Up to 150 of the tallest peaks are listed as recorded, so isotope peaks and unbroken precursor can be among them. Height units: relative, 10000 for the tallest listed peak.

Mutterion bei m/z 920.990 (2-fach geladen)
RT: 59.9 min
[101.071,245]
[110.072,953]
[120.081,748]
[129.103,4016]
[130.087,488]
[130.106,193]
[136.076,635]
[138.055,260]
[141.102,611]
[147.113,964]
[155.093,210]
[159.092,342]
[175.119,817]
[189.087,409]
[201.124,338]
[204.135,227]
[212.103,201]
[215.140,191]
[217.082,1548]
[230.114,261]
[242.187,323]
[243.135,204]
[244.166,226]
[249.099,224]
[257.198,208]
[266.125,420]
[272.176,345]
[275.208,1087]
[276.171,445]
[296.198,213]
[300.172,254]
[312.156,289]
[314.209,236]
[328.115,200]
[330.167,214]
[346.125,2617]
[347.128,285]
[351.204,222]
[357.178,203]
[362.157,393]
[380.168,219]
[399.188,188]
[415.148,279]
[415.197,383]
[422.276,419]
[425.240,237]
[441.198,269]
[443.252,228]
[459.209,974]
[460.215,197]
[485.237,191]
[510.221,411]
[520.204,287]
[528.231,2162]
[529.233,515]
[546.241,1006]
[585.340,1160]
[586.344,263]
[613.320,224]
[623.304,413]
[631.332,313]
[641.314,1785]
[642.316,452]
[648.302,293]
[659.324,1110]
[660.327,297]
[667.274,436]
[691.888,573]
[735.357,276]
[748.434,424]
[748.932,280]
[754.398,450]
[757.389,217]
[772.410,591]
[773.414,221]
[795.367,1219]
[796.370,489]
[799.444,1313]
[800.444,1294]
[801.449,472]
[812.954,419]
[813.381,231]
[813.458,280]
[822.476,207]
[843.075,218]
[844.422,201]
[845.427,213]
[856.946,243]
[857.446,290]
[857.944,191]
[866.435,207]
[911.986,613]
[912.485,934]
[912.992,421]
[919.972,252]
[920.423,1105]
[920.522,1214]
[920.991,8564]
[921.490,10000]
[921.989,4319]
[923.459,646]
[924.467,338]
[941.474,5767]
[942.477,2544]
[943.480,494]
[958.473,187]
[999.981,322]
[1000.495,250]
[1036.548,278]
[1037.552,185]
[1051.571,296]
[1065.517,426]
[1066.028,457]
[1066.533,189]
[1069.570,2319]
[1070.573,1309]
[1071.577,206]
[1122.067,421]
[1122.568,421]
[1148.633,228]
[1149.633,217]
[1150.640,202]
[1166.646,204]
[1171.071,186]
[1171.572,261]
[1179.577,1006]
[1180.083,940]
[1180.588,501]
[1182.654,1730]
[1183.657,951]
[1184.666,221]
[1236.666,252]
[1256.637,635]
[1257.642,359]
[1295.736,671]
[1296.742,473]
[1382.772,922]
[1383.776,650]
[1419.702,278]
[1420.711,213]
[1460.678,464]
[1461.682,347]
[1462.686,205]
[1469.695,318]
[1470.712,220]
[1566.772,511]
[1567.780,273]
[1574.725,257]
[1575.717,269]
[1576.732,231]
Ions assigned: 921.490: prec++ iso1, 920.991: prec++, 941.474: y8, 921.989: prec++ iso2, 129.103: y1-H2O, 346.125: b3, 942.477: y8 iso1, 1069.570: y9, 528.231: b5-H2O, 641.314: b6-H2O, 1182.654: y10, 217.082: b2, 1070.573: y9 iso1, 585.340: y4, 659.324: b6, 275.208: y2, 546.241: b5, 459.209: b4, 147.113: y1, 1183.657: y10 iso1, 912.485: prec-NH3++, 1382.772: y12, 120.081: imm. F, 1295.736: y11, 1383.776: y12 iso1, 923.459: y8-H2O, 136.076: imm. Y, 1256.637: b12, 911.986: prec-H2O++, 772.410: b7, 691.888: y12++, 529.233: b5-H2O iso1, 1566.772: b14, 943.480: y8 iso2, 130.087: y1-NH3, 1296.742: y11 iso1, 642.316: b6-H2O iso1, 754.398: b7-H2O, 276.171: internal FK, 667.274: internal PSGDYF, 748.434: y13++, 912.992: prec-NH3++ iso1, 422.276: y3, 812.954: y14++, 189.087: a2, 1257.642: b12 iso1, 201.124: internal LS, 924.467: y8-H2O iso1, 242.187: internal LK, 631.332: a6, 660.327: b6 iso1, 312.156: internal ELS-H2O, 520.204: internal PSGDY, 347.128: b3 iso1, 813.458: y14++ iso1, 748.932: y13++ iso1, 1419.702: b13, 1567.780: b14 iso1, 441.198: b4-H2O, 586.344: y4 iso1, 314.209: internal LSL, 443.252: internal ELSL, 773.414: b7 iso1, 1184.666: y10 iso2, 757.389: y6, 330.167: internal ELS, 845.427: y7 iso1, 1420.711: b13 iso1, 296.198: internal LSL-H2O, 257.198: y2-H2O, 1071.577: y9 iso2, 243.135: internal EL, 844.422: y7, 328.115: b3-H2O, 460.215: b4 iso1, 130.106: y1-H2O iso1, 215.140: internal EL-CO
First choice: SEELSLLKPSGDYFKK
Reliability: near certain
Close rivals: -
Elemental formula: C84H133N19O27; Share of listed intensity explained: 73%; Bonds covered: 13 of 15; Protein: Fermitin family homolog 1 (FERMT1, Q9BQL6); Measured neutral mass: 1839.965 Da; Order taken from the database: S1-E2, G11-D12

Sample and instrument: The sample originates from Homo sapiens. Sample conditions: material: bladder tissue; method: LC-MS/MS, Q Exactive HF. Proteins were subjected to digestion with trypsin. Ion dissociation was performed by HCD.